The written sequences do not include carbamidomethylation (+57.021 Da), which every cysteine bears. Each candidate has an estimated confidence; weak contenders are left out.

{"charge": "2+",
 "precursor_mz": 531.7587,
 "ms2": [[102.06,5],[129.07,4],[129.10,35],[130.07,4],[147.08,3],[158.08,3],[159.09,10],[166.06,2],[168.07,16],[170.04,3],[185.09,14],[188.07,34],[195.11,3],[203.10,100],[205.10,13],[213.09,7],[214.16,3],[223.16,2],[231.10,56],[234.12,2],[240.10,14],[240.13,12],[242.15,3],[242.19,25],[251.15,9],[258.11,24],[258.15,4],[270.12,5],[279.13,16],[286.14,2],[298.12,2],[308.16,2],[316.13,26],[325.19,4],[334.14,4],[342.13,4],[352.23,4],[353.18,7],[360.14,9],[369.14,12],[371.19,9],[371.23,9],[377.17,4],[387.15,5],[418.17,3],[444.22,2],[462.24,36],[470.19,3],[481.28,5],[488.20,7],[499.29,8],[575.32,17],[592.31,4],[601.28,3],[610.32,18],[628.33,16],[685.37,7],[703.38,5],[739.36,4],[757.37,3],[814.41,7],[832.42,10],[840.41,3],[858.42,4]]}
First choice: TEEQLKEW
Conf.: 99%
Explained intensity: 68%
Precursor neutral mass: 1061.503 Da
Residues whose order the peaks leave open: T1-E2
Assignments:
- Imm-E, 102.06
- Imm-W, 159.09
- a2, 203.10
- y1, 205.10
- b2-H2O, 213.09
- int. QL-CO, 214.16
- b2, 231.10
- int. EQ-H2O, 240.10
- int. KE-H2O, 240.13
- int. QL, 242.15
- int. LK, 242.19
- int. EQ, 258.11
- int. KE, 258.15
- y2-H2O, 316.13
- y2, 334.14
- b3-H2O, 342.13
- int. EQL-H2O, 353.18
- b3, 360.14
- int. EEQ-H2O, 369.14
- int. EQL, 371.19
- int. LKE, 371.23
- int. EEQ, 387.15
- y3-H2O, 444.22
- y3, 462.24
- b4-H2O, 470.19
- b4, 488.20
- int. EQLK, 499.29
- y4, 575.32
- b5, 601.28
- y5-H2O, 685.37
- y5, 703.38
- y6-H2O, 814.41
- y6, 832.42
- b7-H2O, 840.41
- b7, 858.42

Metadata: Biological source: Caenorhabditis elegans. The peptides come from proteins digested with chymotrypsin.